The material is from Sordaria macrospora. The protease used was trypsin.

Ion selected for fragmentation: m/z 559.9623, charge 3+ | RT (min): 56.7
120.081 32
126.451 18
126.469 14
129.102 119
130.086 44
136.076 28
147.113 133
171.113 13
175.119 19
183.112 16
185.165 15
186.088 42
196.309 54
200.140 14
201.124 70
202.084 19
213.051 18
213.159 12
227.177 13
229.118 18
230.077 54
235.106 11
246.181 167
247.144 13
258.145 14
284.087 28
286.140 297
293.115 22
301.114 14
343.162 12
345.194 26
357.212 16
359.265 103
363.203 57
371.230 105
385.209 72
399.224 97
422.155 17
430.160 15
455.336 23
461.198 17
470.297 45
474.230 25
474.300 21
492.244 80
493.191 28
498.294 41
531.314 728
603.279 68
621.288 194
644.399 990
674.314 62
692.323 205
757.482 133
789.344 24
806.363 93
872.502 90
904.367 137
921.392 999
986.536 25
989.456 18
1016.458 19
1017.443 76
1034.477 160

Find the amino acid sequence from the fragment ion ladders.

The precursor at m/z 559.9623 with charge 3+ has a neutral mass of 1676.865 Da.

y ladder (C-terminus first), start = water + proton (19.018):
y1 147.113: +128.095 = K
y2 246.181: +99.068 = V
y3 359.265: +113.084 = L/I
y5 531.314: +172.049 = perhaps D + G (order unknown)
y6 644.399: +113.085 = L/I
y7 757.482: +113.083 = L/I
y8 872.502: +115.020 = D
Step from the last y ion to MH+: 805.37 = a gap, left open

Reading from the N-terminal end, the b series starts at a proton (1.007):
b2 200.140: +199.133 = perhaps A + K (order unknown)
b3 363.203: +163.063 = Y
b4 492.244: +129.041 = E
b5 621.288: +129.044 = E
b6 692.323: +71.035 = A
b7 806.363: +114.040 = N
b8 921.392: +115.029 = D
b9 1034.477: +113.085 = L/I

Reading, N- to C-terminus: [gap 199.133]YEEANDLL[gap 172.049]LVK (unresolved stretches are given as masses). L stands for leucine or isoleucine, which have the same mass.

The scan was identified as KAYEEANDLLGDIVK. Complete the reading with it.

199.133 Da is KA, whose residues add up to 199.132.
172.049 Da is GD, whose residues add up to 172.048.
Calculated mass 1676.862 Da; observed 1676.865 Da.

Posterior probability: 99%
Annotated peaks: y1-H2O at 129.102, y1-NH3 at 130.086, immonium Y at 136.076, y1 at 147.113, LG internal at 171.113, b2-NH3 at 183.112, IV-CO internal at 185.165, AN internal at 186.088, b2 at 200.140, DL-CO internal at 201.124, ND-CO internal at 202.084, IV internal at 213.159, LL internal at 227.177, DL internal at 229.118, ND internal at 230.077, AY internal at 235.106, y2 at 246.181, LGD internal at 286.140, YE internal at 293.115, AND internal at 301.114, NDL internal at 343.162, b3-H2O at 345.194, y3 at 359.265, b3 at 363.203, GDIV internal at 385.209, DLLG internal at 399.224, YEE internal at 422.155, EAND internal at 430.160, b8²⁺ at 461.198, b4-H2O at 474.230, b4 at 492.244, AYEE internal at 493.191, y5 at 531.314, b5-H2O at 603.279, b5 at 621.288, y6 at 644.399, b6-H2O at 674.314, b6 at 692.323, y7 at 757.482, b7-NH3 at 789.344, b7 at 806.363, y8 at 872.502, b8-NH3 at 904.367, b8 at 921.392, b9-H2O at 1016.458, b9-NH3 at 1017.443, b9 at 1034.477